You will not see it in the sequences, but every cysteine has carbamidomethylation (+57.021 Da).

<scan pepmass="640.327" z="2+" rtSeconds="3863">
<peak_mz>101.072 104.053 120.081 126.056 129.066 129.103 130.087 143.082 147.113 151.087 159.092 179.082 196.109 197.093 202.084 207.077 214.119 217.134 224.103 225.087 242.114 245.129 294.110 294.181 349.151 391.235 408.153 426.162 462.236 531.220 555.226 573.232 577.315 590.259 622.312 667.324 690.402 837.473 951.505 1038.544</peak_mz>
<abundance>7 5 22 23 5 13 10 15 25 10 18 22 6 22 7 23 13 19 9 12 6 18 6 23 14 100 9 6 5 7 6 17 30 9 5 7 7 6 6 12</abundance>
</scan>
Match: (ac)-QASNFLWPFK
Probability correct: 45%
Lower-ranked matches: another sequence or form (prob. 55%)
Ions assigned: 391.235 is y3, 577.315 is y4, 147.113 is y1, 294.181 is y2, 120.081 is imm. F, 217.134 is internal PF-CO, 245.129 is internal PF, 159.092 is imm. W, 573.232 is b5-NH3, 143.082 is a1, 349.151 is internal SNF, 129.103 is y1-H2O, 214.119 is a2, 1038.544 is y8, 225.087 is b2-NH3, 130.087 is y1-NH3, 224.103 is b2-H2O, 590.259 is b5, 101.072 is imm. Q, 690.402 is y5, 202.084 is internal SN, 242.114 is b2, 951.505 is y7, 426.162 is b4-NH3, 837.473 is y6, 462.236 is internal SNFL

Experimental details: The sample originates from Fusarium graminearum. Digested with trypsin. Analysis was carried out on Q Exactive.